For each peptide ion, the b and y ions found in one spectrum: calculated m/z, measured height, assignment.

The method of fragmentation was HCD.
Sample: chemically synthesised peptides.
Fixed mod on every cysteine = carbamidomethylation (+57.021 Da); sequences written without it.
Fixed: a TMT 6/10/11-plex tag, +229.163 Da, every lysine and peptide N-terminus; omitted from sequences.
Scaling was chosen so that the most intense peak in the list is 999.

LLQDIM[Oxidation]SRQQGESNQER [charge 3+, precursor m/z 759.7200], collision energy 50
{175.1190, 839} y1
{304.1616, 100} y2
{343.2543, 919} b1
{432.2201, 70} y3
{456.3383, 529} b2
{546.2631, 90} y4
{584.3969, 260} b3
{616.2924, 130} y10++
{633.2951, 280} y5
{659.8083, 30} y11++
{699.4238, 999} b4
{762.3376, 50} y6
{812.5079, 100} b5
{819.3591, 240} y7
{947.4177, 120} y8
{1075.4763, 100} y9

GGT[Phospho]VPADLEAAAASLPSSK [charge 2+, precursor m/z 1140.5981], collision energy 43
{287.1917, 140} b1
{344.2131, 170} b2
{376.2757, 280} y1
{463.3078, 180} y2
{525.2272, 30} b3
{550.3398, 90} y3
{624.2955, 40} b4
{647.3926, 999} y4
{760.4766, 120} y5
{847.5087, 90} y6
{907.4124, 50} b7
{918.5458, 80} y7
{989.5829, 60} y8
{1020.4965, 20} b8
{1060.6200, 30} y9
{1131.6571, 40} y10

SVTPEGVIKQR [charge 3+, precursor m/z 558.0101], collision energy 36
{175.1190, 500} y1
{303.1775, 80} y2
{317.2022, 290} b1
{330.7213, 40} y3++
{387.2634, 110} y4++
{416.2707, 470} b2
{436.7976, 70} y5++
{465.3083, 999} y6++
{517.3184, 999} b3
{529.8296, 50} y7++
{578.3560, 799} y8++
{628.8798, 460} y9++
{660.4354, 140} y3
{678.4141, 320} y10++
{685.4264, 370} b9++
{743.4137, 519} b5
{749.4557, 470} b10++
{773.5195, 260} y4
{800.4351, 799} b6
{872.5879, 50} y5
{899.5035, 390} b7
{929.6094, 280} y6
{1012.5876, 130} b8
{1058.6520, 130} y7
{1155.7047, 869} y8
{1256.7524, 180} y9

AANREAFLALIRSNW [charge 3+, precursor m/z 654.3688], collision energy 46
{205.0972, 160} y1
{301.2073, 360} b1
{319.1401, 20} y2
{321.6979, 190} b4++
{372.2444, 300} b2
{386.2192, 120} b5++
{421.7377, 80} b6++
{486.2874, 250} b3
{495.2719, 340} b7++
{551.8140, 509} b8++
{562.2732, 70} y4
{587.3325, 999} b9++
{643.8746, 320} b10++
{675.3573, 90} y5
{700.4166, 50} b11++
{771.4311, 30} b5
{788.4413, 140} y6
{842.4682, 40} b6
{859.4785, 220} y7
{989.5366, 50} b7
{1102.6206, 60} b8
{1119.6310, 70} y9
{1173.6577, 80} b9
{1190.6681, 60} y10
{1319.7107, 50} y11